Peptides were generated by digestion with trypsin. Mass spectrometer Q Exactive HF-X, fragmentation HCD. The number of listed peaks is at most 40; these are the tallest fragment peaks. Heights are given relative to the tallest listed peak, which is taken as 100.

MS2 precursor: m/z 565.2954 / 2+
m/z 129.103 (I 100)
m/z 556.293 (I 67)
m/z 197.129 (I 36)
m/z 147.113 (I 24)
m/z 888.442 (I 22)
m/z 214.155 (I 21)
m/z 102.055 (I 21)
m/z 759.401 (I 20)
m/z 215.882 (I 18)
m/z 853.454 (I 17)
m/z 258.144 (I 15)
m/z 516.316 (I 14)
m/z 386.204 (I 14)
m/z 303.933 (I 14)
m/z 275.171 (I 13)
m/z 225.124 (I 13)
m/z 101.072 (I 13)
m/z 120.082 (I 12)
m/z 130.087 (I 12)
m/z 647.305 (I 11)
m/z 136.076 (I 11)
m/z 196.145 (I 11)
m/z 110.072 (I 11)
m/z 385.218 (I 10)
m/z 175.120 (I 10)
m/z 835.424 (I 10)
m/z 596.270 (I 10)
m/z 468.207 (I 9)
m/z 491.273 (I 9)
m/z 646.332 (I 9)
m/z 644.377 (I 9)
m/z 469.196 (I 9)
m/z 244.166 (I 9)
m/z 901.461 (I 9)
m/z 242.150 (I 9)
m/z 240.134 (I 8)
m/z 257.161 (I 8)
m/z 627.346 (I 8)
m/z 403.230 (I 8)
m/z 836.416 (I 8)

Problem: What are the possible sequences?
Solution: QLEDQLQQK - almost certain, 99%

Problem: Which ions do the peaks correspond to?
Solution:
101.07	a1
102.06	imm E
129.10	y1-H2O
130.09	y1-NH3
147.11	y1
214.16	a2
225.12	b2-NH3
242.15	b2
257.16	y2-H2O
258.14	y2-NH3
275.17	y2
385.22	y3-H2O
386.20	y3-NH3
403.23	y3
468.21	b4-H2O
469.20	b4-NH3
516.32	y4
556.29	p-H2O^2
596.27	b5-H2O
627.35	y5-NH3
644.38	y5
759.40	y6
888.44	y7